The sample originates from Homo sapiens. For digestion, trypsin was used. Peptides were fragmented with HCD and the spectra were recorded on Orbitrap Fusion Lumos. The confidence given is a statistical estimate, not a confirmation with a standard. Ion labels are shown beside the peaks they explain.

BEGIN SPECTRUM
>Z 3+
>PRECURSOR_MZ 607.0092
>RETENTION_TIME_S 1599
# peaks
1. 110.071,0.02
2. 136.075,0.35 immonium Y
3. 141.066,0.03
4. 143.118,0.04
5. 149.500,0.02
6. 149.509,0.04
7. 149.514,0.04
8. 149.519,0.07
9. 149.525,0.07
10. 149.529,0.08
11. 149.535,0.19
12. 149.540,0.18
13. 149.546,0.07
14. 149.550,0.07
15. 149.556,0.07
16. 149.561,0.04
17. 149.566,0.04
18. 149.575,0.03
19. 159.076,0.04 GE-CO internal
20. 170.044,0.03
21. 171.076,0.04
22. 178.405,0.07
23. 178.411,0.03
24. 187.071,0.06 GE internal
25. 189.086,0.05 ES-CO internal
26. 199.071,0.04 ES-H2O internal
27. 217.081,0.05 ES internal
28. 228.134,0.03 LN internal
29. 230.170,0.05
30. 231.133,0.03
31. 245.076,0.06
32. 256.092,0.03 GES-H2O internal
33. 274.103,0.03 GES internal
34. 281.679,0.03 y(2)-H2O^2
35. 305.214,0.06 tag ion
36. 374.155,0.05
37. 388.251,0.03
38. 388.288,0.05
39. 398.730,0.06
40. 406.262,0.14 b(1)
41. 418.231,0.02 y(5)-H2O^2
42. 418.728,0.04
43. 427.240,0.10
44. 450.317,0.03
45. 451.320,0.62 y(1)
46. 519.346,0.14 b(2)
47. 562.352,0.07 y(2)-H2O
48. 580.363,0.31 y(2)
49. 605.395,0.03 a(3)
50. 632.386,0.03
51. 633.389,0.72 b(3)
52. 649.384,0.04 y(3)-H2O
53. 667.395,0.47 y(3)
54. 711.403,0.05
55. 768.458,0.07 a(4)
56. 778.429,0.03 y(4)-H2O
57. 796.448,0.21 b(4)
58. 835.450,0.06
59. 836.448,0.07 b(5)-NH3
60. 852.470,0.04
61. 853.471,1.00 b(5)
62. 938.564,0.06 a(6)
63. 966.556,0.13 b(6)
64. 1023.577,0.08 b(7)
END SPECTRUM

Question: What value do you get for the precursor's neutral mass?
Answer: A neutral mass of 1818.006 Da follows from (m/z − 1.00728) × 3.

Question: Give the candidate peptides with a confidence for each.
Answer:
  (tmtpro)-TLNYGLGESEK(tmtpro): very high, 99%